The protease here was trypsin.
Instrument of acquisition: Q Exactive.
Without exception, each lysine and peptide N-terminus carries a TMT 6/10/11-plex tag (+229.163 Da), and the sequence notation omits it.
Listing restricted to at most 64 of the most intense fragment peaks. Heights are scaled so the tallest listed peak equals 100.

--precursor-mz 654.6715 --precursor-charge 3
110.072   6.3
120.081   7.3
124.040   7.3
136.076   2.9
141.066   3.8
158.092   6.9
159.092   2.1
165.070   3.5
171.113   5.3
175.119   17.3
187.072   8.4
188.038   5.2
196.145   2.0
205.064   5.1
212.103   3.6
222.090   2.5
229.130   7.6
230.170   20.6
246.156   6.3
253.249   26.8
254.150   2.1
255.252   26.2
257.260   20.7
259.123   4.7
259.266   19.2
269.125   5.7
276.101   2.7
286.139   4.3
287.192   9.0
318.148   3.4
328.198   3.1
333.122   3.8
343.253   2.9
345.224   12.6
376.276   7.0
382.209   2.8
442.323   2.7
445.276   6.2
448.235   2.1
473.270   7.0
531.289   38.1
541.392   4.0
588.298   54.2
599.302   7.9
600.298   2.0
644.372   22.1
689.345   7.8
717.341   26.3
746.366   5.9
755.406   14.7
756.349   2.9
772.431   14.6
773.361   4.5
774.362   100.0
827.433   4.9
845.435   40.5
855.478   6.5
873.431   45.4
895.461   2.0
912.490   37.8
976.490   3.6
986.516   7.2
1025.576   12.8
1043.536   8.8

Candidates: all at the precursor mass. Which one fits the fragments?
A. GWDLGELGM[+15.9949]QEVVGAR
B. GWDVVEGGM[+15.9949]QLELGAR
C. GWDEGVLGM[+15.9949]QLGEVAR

It's C: GWDEGVLGM[+15.9949]QLGEVAR.

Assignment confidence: 99%
Fragment matches:
- y1-NH3, 158.092
- imm. W, 159.092
- int. LG, 171.113
- y1, 175.119
- int. EG, 187.072
- int. GM[+15.9949], 205.064
- y2-NH3, 229.130
- cleaved tag, 230.170
- y2, 246.156
- int. M[+15.9949]Q, 276.101
- int. EGV, 286.139
- b1, 287.192
- int. LGM[+15.9949], 318.148
- y3-NH3, 328.198
- int. GM[+15.9949]Q, 333.122
- y3, 345.224
- a2, 445.276
- b2, 473.270
- y5, 531.289
- b3, 588.298
- y6, 644.372
- a4, 689.345
- b4, 717.341
- a5, 746.366
- y7-NH3, 755.406
- b5-H2O, 756.349
- y7, 772.431
- b5, 774.362
- a6, 845.435
- b6, 873.431
- y9-CH4SO, 912.490
- y9, 976.490
- b7, 986.516
- y10-CH4SO, 1025.576
- b8, 1043.536